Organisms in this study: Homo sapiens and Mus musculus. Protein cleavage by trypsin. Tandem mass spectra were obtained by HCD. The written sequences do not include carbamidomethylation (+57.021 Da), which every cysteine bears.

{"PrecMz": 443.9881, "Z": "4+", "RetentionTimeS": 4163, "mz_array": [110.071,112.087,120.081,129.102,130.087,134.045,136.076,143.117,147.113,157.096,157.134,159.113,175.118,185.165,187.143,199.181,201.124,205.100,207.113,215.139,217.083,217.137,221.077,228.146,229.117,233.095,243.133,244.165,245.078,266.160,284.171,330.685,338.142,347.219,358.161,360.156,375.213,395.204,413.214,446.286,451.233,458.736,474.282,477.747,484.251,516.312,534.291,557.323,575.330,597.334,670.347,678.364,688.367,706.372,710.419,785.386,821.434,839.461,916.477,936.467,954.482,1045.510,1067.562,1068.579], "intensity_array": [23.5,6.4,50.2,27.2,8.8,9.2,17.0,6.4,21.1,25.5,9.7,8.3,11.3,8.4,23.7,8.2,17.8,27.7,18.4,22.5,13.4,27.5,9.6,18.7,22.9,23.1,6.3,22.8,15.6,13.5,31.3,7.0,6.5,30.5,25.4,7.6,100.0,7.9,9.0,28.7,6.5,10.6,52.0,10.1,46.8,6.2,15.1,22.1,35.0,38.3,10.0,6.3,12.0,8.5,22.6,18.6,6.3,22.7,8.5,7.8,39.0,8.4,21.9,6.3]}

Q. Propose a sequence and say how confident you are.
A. RAFVTMLDELLAEHK (firm)

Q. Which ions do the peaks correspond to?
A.
110.071  immonium H
112.087  immonium R-NH3
120.081  immonium F
129.102  y1-H2O+
130.087  y1-NH3+
147.113  y1+
201.124  int(VT)
205.100  int(TM-CO)
207.113  y3++
215.139  int(EL-CO)
217.083  int(DE-CO)
228.146  b2+
229.117  int(LD)
233.095  int(TM)
243.133  int(EL)
245.078  int(DE)
266.160  y2-H2O+
284.171  y2+
347.219  a3+
358.161  int(LDE)
360.156  int(MLD)
375.213  b3+
395.204  y3-H2O+
413.214  y3+
446.286  a4+
458.736  b8-H2O++
474.282  b4+
477.747  y8++
484.251  y4+
534.291  y9++
557.323  b5-H2O+
575.330  b5+
597.334  y5+
706.372  b6+
710.419  y6+
839.461  y7+
916.477  b8-H2O+
954.482  y8+
1045.510  b9-H2O+
1067.562  y9+

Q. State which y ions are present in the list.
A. y1, y2, y3, y4, y5, y6, y7, y8 and y9.

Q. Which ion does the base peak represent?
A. At m/z 375.213 the ion is b3+, which denotes the first 3 residues (RAF), charge 1+.

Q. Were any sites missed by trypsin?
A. 1 left uncut: after R1.

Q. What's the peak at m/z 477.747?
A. The annotation at m/z 477.747 is y8++, which stands for the last 8 residues (DELLAEHK), charge 2+.